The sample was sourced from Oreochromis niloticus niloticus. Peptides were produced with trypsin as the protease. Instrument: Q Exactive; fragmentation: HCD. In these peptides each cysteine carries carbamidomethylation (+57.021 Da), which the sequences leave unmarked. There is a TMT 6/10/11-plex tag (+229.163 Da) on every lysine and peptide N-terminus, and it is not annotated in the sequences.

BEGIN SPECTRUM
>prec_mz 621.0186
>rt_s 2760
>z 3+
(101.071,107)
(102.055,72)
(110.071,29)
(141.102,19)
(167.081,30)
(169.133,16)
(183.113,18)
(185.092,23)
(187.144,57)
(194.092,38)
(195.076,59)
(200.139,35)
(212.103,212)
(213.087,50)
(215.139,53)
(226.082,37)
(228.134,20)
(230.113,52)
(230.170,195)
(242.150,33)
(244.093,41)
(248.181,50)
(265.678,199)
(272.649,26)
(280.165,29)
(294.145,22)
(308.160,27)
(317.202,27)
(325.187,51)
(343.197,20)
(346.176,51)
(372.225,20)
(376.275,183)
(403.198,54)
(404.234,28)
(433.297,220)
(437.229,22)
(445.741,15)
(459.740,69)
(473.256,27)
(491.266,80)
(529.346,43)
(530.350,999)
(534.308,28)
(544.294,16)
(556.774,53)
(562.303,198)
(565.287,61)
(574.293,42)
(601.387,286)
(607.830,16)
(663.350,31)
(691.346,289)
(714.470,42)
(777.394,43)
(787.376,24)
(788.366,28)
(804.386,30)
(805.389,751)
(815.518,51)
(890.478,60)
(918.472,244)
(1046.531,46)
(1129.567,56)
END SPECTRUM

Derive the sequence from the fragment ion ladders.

Converting the precursor at m/z 621.0186 (3+) to neutral mass gives 1860.034 Da.

The y ions, taken from the C-terminus, build up from water plus a proton (19.018):
y1 376.275: +357.257 = K(+229.16)
y2 433.297: +57.022 = G
y3 530.350: +97.053 = P
y4 601.387: +71.037 = A
y5 714.470: +113.083 = L/I
y6 815.518: +101.048 = T
Taking the last y ion from MH+ leaves 1045.52 = a gap, not read here

In the b series, reading runs from the N-terminus and begins at a proton (1.007):
b1 317.202: +316.195 = S with the terminal +229.16
b2 404.234: +87.032 = S
b3 491.266: +87.032 = S
b4 562.303: +71.037 = A
b5 691.346: +129.043 = E
b6 805.389: +114.043 = N
b7 918.472: +113.083 = L/I
b8 1046.531: +128.059 = Q

For the matched peptide, SSSAENIQTLAPGK, the calculated mass is 1860.036 Da. Caveat: nothing in these steps tells L from I.

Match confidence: 0.99
Annotated peaks: 376.275 y1 | 433.297 y2 | 530.350 y3 | 265.678 y3++ | 601.387 y4 | 714.470 y5 | 815.518 y6 | 317.202 b1 | 404.234 b2 | 491.266 b3 | 562.303 b4 | 691.346 b5 | 805.389 b6 | 918.472 b7 | 1046.531 b8 | 473.256 b3-H2O | 544.294 b4-H2O | 787.376 b6-H2O | 788.366 b6-NH3 | 1129.567 b9-H2O | 534.308 a4 | 663.350 a5 | 777.394 a6 | 890.478 a7 | 187.144 int(TL-CO) | 200.139 int(NI-CO) | 212.103 int(QT-H2O) | 215.139 int(TL) | 226.082 int(EN-H2O) | 228.134 int(NI) | 230.113 int(QT) | 242.150 int(IQ) | 244.093 int(EN) | 325.187 int(IQT-H2O) | 343.197 int(IQT) | 101.071 imm Q | 102.055 imm E | 230.170 tag ion